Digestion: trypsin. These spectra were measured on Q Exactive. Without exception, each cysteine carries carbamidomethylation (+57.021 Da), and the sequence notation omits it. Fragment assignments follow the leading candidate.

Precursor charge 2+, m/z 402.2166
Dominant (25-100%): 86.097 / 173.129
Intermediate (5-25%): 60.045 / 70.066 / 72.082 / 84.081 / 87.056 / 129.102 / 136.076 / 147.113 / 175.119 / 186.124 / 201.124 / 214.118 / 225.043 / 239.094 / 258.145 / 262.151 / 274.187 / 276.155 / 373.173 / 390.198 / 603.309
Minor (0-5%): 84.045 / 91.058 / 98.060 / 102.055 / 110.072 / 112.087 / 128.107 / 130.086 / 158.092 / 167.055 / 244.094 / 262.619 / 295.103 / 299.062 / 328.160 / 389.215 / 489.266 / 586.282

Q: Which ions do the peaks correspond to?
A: a2 (173.129); immonium L/I (86.097); immonium K-NH3 (84.081); immonium N (87.056); y1-H2O (129.102); y3 (390.198); y5 (603.309); int. NV-CO (186.124); y1 (147.113); immonium V (72.082); a1 (60.045); int. NV (214.118); b2 (201.124); y3-NH3 (373.173); y2 (276.155); y2-H2O (258.145); y4 (489.266); y5-NH3 (586.282); y1-NH3 (130.086); immonium E (102.055); immonium E-H2O (84.045); int. NE (244.094); int. NVN (328.160)

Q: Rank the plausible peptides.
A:
#1 SLNVNEK	0.99

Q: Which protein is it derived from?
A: Ras-related protein RABA1d (RABA1D, Q9SN35), residues 54 to 60.

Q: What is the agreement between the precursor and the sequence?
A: The error is +0.2 ppm, given a calculated m/z of 402.2165.

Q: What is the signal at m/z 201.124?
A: m/z 201.124 is identified as b2, representing the first 2 residues (SL), charge 1+.

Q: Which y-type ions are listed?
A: y1, y2, y3, y4 and y5.